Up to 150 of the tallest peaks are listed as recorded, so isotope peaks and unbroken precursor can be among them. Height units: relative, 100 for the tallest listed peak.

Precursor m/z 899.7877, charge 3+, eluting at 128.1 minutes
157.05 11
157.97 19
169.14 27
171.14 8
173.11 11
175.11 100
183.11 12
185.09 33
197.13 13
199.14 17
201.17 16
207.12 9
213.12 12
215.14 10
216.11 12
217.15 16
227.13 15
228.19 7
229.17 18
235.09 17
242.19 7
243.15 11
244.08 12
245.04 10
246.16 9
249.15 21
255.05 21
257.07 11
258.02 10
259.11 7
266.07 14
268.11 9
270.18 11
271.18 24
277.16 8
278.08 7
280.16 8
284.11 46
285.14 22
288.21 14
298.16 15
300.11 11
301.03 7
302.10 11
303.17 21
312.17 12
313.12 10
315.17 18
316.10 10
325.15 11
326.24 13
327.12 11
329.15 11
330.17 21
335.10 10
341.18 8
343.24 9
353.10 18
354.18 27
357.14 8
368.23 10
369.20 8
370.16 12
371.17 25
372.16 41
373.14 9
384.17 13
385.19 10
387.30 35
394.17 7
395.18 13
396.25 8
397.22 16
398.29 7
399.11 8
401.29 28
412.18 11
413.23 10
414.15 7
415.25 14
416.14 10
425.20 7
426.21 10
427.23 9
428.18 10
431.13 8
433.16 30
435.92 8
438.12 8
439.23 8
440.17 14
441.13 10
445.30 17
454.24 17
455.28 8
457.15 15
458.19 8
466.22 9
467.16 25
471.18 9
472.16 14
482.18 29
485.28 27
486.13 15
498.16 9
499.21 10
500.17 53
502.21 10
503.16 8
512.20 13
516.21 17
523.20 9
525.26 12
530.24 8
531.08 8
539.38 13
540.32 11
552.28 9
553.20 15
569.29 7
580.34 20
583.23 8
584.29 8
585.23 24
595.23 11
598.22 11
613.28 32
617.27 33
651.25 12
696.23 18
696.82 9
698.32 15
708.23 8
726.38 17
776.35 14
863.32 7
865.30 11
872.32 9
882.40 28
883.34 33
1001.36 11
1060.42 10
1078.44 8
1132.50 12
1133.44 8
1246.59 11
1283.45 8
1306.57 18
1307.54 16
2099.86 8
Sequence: IYRFPVSQSIDELMEAC(cam)RDVIR
Estimated confidence: 99%
Elemental formula: C117H189N33O36S2 | Calculated mass: 2696.3414 Da | Intensity explained: 20% | Protein match: Branched-chain-amino-acid aminotransferase (ilvE, P0AB82) | Residues: 67-88 | Organism: Escherichia coli | Residues the ladder does not order: I1-Y2, P5-V6, Q8-S9, I10-D11, E12-E15, A16-R18
Fragment matches:
175.11	y_1
288.21	y_2
387.30	y_3
502.21	y_4
445.30	y_7^2+
696.23	y_11^2+
277.16	b_2
433.16	b_3
217.15	b_3^2+
580.34	b_4
776.35	b_6
863.32	b_7
1078.44	b_9
1306.57	b_11
157.05	y_1-18
270.18	y_2-18
271.18	y_2-17
485.28	y_4-17
415.25	b_3-18
249.15	a_2
1307.54	b_11 M+1

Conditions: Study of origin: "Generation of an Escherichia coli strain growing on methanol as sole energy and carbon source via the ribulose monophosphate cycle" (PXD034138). The sample analysed here came from Escherichia coli. Sample conditions: material: cells. Protease for the digest: trypsin. MS used: Orbitrap Fusion Lumos. MS2 resolution: low (0.5 m/z tolerance).